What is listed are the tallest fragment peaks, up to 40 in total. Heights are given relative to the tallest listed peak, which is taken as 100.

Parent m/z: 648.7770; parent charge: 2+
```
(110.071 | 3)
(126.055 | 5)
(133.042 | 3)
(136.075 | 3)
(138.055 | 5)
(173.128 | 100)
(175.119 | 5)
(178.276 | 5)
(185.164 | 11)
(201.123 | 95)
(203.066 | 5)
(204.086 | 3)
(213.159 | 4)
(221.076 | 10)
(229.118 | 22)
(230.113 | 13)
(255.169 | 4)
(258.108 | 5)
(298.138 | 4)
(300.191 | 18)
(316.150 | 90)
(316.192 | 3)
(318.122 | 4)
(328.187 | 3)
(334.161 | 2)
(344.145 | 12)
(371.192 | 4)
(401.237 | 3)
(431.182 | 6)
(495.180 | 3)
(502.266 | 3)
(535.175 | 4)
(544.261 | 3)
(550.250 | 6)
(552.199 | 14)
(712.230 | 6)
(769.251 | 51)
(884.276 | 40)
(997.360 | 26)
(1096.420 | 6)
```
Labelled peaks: y1 +R 175.119, y3 +C(cam)C(cam) 495.180, y4 +G 552.199, y5 +C(cam) 712.230, y6 +G 769.251, y7 +D 884.276, y8 +L 997.360, y9 +V 1096.420, b2 +SL 201.123, b3 +V 300.191, y2-NH3 318.122, y4-NH3 535.175, a2 173.128, internal LV-CO 185.164, internal LV 213.159, internal LD 229.118, internal VLD 328.187, immonium C(cam) 133.042
Plausible peptides:
1) SLVLDGC(cam)GC(cam)C(cam)R, 0.99
Chemical formula: C49H85N17O18S3
Error: -2.0 ppm
Matched intensity: 68%
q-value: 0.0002
Source protein: CCN family member 2 (CCN2, P29279)
Specificity: one end was not made by the enzyme
Residues the ladder does not order: S1-L2

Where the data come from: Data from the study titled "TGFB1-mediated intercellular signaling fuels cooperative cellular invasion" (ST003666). organism=Homo sapiens. Sample details: material: conditioned medium; strain: follower subpopulation. The sample was digested using trypsin. The mass spectrometer used was Thermo Orbitrap Fusion Lumos Tribrid, with HCD as the fragmentation method.